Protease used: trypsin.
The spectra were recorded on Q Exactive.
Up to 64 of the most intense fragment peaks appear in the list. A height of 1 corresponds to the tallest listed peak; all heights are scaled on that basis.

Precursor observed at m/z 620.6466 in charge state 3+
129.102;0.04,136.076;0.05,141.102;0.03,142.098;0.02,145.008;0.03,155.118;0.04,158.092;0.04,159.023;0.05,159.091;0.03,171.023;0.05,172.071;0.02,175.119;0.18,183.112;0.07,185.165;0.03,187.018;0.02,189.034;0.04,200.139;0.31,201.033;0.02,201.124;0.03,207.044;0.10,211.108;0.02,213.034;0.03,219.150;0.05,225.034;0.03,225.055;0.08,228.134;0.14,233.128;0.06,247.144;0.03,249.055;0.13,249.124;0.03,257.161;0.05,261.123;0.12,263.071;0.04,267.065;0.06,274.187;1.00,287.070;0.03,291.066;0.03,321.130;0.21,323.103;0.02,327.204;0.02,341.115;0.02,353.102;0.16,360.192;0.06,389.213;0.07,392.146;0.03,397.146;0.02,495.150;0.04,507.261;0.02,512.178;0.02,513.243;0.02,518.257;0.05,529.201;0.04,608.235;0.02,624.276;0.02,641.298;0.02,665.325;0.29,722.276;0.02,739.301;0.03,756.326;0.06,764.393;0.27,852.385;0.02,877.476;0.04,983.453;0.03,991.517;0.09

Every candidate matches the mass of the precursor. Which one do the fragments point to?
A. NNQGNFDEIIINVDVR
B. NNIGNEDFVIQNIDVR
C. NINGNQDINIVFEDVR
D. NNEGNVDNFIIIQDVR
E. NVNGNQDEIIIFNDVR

C, that is, NINGNQDINIVFEDVR.

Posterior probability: 0.99
Ion assignments: y2 = 274.187, a2 = 200.139, y5 = 665.325, y6 = 764.393, y1 = 175.119, b2 = 228.134, y8 = 991.517, y3 = 389.213, b7 = 756.326, y4 = 518.257, int VF-CO = 219.150, y2-NH3 = 257.161, y1-NH3 = 158.092, y7 = 877.476, int FED = 392.146, b7-NH3 = 739.301, int VF = 247.144, b9 = 983.453, b2-NH3 = 211.108, int NG = 172.071, b5 = 513.243, int NIV = 327.204, b6-NH3 = 624.276, b6 = 641.298, b8-NH3 = 852.385